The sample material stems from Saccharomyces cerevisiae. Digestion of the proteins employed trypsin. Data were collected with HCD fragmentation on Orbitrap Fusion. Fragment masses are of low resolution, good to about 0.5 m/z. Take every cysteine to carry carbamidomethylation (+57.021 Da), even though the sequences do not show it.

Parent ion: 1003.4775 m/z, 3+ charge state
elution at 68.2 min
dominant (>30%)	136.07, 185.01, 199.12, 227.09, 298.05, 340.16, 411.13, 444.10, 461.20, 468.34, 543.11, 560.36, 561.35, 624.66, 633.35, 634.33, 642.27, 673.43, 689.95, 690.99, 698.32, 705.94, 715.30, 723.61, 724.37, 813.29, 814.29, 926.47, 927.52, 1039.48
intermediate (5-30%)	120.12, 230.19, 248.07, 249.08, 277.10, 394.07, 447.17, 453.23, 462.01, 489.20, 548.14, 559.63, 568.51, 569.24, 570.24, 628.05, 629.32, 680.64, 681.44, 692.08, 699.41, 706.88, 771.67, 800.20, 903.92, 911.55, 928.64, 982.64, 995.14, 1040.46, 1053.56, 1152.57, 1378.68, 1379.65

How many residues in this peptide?
The peptide has 26 residues.

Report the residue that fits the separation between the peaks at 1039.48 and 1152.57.
Gap of 113.09 observed, consistent with residue mass 113.08 for leucine or isoleucine (L/I).

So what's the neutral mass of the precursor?
3007.411 Da, the result of (m/z minus 1.00728) times 3.

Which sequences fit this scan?
DRTNTFCGTTEYLAPELLLDETGYTK [almost certain, 99%]

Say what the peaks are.
immonium F 120.12, immonium Y 136.07, y2-H2O 230.19, y2 248.07, y3 411.13, y4 468.34, y5 569.24, b11^2 642.27, y12^2 689.95, y6 698.32, y6 isotope 699.41, y7 813.29, y7 isotope 814.29, y8 926.47, y8 isotope 927.52, y9 1039.48, y9 isotope 1040.46, b9 1053.56, y10 1152.57, y12 1378.68, y12 isotope 1379.65